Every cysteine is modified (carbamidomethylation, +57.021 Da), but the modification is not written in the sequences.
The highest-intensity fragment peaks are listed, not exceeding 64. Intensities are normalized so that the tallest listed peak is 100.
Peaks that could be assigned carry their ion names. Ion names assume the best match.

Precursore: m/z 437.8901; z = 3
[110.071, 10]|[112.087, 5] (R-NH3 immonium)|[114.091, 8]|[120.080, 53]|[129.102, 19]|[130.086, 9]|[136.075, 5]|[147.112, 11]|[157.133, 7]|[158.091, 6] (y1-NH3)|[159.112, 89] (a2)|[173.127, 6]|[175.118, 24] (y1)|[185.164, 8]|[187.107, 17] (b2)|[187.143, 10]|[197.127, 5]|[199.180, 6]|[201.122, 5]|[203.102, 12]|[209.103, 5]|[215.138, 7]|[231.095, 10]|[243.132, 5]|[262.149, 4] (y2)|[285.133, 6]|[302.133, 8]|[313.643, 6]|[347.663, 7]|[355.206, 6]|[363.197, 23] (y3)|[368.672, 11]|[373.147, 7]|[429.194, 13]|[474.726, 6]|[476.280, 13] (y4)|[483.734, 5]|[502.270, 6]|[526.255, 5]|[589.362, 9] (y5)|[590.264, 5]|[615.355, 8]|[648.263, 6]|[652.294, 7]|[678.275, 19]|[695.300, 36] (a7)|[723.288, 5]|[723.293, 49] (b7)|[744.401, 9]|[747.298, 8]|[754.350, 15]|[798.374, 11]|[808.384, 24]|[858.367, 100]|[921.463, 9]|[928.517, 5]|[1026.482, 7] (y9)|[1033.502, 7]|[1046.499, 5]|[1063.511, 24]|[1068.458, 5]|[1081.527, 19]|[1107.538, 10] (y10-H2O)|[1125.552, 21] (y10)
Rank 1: SVVIDGNLITSR and a calcium ion in place of two protons (+37.947 Da), position not fixed by the fragments
Certainty: highly likely
Neutral mass: 1310.648 Da

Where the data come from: The sample was digested using trypsin. The experiment used Q Exactive as its mass spectrometer. Fragments with a clear isotope pattern were recalculated as singly charged ions.